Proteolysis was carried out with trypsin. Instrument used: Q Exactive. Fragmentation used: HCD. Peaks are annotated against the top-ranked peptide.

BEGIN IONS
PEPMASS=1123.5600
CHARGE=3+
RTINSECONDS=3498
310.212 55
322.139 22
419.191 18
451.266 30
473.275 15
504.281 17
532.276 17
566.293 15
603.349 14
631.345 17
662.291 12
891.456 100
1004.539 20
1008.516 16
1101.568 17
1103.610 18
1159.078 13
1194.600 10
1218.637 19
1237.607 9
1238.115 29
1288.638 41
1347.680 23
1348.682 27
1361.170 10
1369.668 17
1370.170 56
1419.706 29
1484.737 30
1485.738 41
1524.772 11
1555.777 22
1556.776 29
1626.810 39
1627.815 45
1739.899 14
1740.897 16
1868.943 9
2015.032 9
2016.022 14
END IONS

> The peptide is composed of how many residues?
30 residues long.

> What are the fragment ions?
y7 891.456
int PIV 310.212
y14 isotope 1627.815
y12 isotope 1485.738
y14 1626.810
y3 451.266
y12 1484.737
y13 isotope 1556.776
y11 isotope 1348.682
y11 1347.680
y13 1555.777
b3 322.139
y8 1004.539
y10 1218.637
b4 419.191
y9 1103.610
b6 631.345
y24 2+ 1369.668
b5 532.276
a5 504.281
y15 isotope 1740.897
int YPIV 473.275
y4 566.293
y17 isotope 2016.022
y15 1739.899
a6 603.349
y22 2+ 1237.607
y17 2015.032

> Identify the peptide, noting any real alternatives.
TGYPIVYTSADSVFQIAAHEDVIPVEDLYR
Est. probability: 99%

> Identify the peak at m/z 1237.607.
The peak at m/z 1237.607 is assigned to y22 2+, which represents the last 22 residues (SADSVFQIAAHEDVIPVEDLYR), charge 2+.

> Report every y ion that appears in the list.
y3, y4, y7, y8, y9, y10, y11, y12, y13, y14, y15, y17, y22 and y24.